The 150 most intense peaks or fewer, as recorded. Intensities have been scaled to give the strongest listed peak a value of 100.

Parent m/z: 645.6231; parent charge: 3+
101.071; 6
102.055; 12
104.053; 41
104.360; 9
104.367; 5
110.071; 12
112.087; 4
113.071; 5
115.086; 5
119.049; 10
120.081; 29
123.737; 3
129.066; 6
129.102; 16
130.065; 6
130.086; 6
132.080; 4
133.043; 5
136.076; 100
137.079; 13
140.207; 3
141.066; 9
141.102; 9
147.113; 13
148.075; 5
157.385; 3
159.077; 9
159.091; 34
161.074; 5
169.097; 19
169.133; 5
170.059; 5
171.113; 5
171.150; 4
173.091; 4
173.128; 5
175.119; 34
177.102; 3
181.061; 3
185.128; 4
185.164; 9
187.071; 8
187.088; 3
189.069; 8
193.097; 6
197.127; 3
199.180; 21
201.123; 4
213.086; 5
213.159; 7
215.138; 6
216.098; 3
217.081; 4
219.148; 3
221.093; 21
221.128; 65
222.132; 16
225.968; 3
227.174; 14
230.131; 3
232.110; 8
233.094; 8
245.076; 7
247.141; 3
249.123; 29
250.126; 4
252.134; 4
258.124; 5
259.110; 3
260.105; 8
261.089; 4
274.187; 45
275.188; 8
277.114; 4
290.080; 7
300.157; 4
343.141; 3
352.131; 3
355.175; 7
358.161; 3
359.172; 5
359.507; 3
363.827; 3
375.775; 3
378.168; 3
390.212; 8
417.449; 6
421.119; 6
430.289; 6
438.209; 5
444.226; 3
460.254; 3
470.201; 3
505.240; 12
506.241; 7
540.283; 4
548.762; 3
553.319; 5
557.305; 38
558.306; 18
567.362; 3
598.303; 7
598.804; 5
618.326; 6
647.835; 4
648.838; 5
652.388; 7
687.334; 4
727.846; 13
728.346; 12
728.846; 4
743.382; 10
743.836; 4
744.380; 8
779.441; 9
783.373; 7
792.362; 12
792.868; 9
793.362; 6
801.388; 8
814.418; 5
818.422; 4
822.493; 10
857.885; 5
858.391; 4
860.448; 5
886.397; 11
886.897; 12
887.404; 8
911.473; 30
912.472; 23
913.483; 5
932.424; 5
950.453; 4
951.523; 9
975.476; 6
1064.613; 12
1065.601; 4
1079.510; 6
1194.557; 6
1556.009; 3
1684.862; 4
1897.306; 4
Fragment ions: 175.12 is y(1), 430.29 is y(3), 818.42 is y(7), 548.76 is y(9)++, 598.30 is y(10)++, 647.84 is y(11)++, 727.85 is y(12)++, 792.36 is y(13)++, 857.89 is y(14)++, 886.40 is y(15)++, 221.09 is b(2), 352.13 is b(3), 743.38 is y(6)-H2O, 801.39 is y(7)-NH3, 932.42 is y(8)-NH3, 1079.51 is y(9)-NH3, 783.37 is y(13)-H2O++, 193.10 is a(2), 359.17 is int(C[Carbamidomethyl]VV), 421.12 is int(MEC[Carbamidomethyl]), 506.24 is int(C[Carbamidomethyl]VVF), 102.06 is imm(E), 104.05 is imm(M), 112.09 is imm(R-NH3), 120.08 is imm(F), 133.04 is imm(C(cam)), 136.08 is imm(Y), 137.08 is imm(Y) isotope, 598.80 is y(10)++ isotope, 728.35 is y(12)++ isotope, 728.85 is y(12)++ 2nd isotope, 744.38 is y(6)-H2O isotope, 792.87 is y(13)++ isotope, 858.39 is y(14)++ isotope, 886.90 is y(15)++ isotope, 887.40 is y(15)++ 2nd isotope
Likeliest peptide: YGMEC[Carbamidomethyl]VVFMGSEDVRR
Confidence in the match: 0.99
Molecular formula: C81H127N23O26S3 | Calculated mass: 1933.8485 Da | Precursor mass error: -0.5 ppm | Bond coverage: 10 of 15 | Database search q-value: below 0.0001 | Protein match: Tryptophan synthase beta chain (trpB, Q7WD04) | Residues: 131-146 | Taxon: Bordetella bronchiseptica | Neutral mass: 1933.847 Da

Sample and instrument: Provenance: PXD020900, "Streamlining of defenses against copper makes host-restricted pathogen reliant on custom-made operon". organism=Bordetella bronchiseptica. Conditions of this sample: material: cells; medium: Stainer-Scholte medium. The enzyme used for digestion was trypsin. The measurements were made on Q Exactive.